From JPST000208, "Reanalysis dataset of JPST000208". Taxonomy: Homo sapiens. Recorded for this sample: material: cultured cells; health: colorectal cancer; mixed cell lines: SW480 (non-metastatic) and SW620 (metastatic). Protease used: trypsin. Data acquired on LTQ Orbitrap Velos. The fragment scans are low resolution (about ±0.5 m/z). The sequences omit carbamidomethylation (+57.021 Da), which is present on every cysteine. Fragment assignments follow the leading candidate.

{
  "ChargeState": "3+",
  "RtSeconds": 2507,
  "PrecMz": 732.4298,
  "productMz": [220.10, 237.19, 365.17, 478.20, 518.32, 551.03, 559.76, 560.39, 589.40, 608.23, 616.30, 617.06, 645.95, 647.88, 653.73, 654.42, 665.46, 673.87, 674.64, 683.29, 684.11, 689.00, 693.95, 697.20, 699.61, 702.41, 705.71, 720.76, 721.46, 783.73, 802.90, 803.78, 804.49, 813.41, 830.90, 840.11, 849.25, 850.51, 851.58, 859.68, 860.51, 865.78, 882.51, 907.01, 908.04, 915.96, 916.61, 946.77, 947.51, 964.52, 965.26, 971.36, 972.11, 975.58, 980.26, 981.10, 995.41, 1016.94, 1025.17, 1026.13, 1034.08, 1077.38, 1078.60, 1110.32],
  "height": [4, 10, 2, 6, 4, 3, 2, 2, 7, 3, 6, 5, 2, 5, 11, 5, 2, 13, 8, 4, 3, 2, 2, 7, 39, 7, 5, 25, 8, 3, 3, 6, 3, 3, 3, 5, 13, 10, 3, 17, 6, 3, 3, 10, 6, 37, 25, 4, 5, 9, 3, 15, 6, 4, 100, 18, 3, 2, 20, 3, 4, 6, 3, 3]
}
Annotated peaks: b2 (237.19); b3 (365.17); b4 (478.20); y5 (518.32); b10++ (559.76); y6 (589.40); b11++ (616.30); y18+++ (653.73); b12++ (673.87); y19+++ (699.61); y7 (702.41); y8 (849.25); y16-H2O++ (850.51); y16++ (859.68); y17-H2O++ (907.01); y17++ (915.96); y9 (964.52); y18-H2O++ or y18-NH3++ (971.36); b18++ (975.58); y18++ (980.26); b19++ (1025.17)
Call: VHKINNVNKALDFIASKGVK (99%)
Modifications: none
Formula: C99H167N29O27
Calculated monoisotopic mass: 2194.2586 Da
Mass error: +4.1 ppm
Backbone bonds with an ion: 12 of 19
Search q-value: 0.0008
Organism: Homo sapiens
Order not shown by the fragments: N5-A10, S16-G18